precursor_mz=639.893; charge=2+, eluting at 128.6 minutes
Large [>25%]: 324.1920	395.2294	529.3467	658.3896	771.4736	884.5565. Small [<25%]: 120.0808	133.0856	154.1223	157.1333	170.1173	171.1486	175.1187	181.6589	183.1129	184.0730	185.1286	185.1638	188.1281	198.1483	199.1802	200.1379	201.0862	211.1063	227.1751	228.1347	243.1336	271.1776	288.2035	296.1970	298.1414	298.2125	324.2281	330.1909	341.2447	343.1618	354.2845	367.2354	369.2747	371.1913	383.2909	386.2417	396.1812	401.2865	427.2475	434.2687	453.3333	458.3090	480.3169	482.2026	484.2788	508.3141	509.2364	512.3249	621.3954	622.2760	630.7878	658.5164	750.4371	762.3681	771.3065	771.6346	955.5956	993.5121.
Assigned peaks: y(1) +R (175.1187) | y(2) +L (288.2035) | y(3) +L (401.2865) | y(4) +G (458.3090) | y(5) +A (529.3467) | y(6) +E (658.3896) | y(7) +L (771.4736) | y(7)++ (386.2417) | y(8) +L (884.5565) | y(9) +A (955.5956) | b(2) +[Gln->pyro-Glu]-QV (211.1063) | b(3) +I (324.1920) | b(4) +A (395.2294) | b(5) +L (508.3141) | b(6) +L (621.3954) | b(7) +E (750.4371) | y(2)-NH3 (271.1776) | y(5)-NH3 (512.3249) | y(8)-NH3++ (434.2687) | a(2) (183.1129) | a(3) (296.1970) | a(4) (367.2354) | a(5) (480.3169) | int IA-CO (157.1333) | int IA (185.1286) | int LL-CO (199.1802) | int EA (201.0862) | int LL (227.1751) | int LE (243.1336) | int IAL (298.2125) | int LEAG (371.1913)
Call: [Gln->pyro-Glu]-QVIALLEAGLLR (99%)
Modified residues: cyclisation to pyroglutamate on the N-terminus | Molecular formula: C59H103N15O16 | Share of listed intensity explained: 86% | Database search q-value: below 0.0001 | Protein match: Transcriptional regulator Rv0485 (Rv0485, P9WKV1) | Residues: 71-82 | Organism: Mycobacterium tuberculosis | Measured neutral mass: 1277.771 Da | Stretches of unproven order: Q1-V2

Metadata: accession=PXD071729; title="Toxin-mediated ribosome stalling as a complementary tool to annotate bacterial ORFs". The sample is from Mycobacterium tuberculosis H37Rv. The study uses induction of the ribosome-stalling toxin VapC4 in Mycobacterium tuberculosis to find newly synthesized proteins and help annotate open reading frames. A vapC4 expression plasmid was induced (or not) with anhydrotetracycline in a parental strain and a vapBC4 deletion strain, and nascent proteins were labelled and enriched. The proteins underwent trypsin digestion. Instrument for these spectra: Orbitrap Eclipse.